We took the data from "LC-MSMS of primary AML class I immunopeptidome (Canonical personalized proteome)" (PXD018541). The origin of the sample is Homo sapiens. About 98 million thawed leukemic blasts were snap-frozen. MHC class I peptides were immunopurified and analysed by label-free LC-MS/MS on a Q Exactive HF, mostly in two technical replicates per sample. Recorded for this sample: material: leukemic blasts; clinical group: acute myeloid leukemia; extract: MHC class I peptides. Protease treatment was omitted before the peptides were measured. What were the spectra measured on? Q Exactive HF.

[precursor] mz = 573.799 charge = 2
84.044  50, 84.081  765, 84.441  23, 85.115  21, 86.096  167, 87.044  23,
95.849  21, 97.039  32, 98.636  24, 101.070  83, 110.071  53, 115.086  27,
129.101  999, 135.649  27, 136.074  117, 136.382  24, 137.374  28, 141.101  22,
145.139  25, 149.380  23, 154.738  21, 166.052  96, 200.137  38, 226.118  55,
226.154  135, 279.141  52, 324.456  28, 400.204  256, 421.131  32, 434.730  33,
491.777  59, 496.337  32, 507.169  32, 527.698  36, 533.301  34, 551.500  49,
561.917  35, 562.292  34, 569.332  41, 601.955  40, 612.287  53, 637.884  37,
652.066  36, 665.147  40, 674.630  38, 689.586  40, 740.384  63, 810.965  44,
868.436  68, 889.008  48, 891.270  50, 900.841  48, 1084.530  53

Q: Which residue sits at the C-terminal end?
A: The residue is methionine (M).

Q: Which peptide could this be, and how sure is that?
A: RQDPDKQLM[Oxidation]
Match probability: 0.99

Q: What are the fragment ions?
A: 84.044 [imm. Q-NH3]; 84.081 [imm. K-NH3]; 86.096 [imm. L/I]; 101.070 [imm. Q]; 166.052 [y1]; 279.141 [y2]; 400.204 [b3]; 434.730 [b7^2]; 612.287 [b5]; 740.384 [b6]; 868.436 [b7]

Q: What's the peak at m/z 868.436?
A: What appears at m/z 868.436 is b7, namely the first 7 residues (RQDPDKQ), charge 1+.

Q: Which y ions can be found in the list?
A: y1 and y2.

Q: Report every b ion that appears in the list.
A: b3, b5, b6 and b7.

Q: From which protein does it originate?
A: E3 ubiquitin-protein ligase UHRF1 (UHRF1, Q96T88), residues 324 to 332.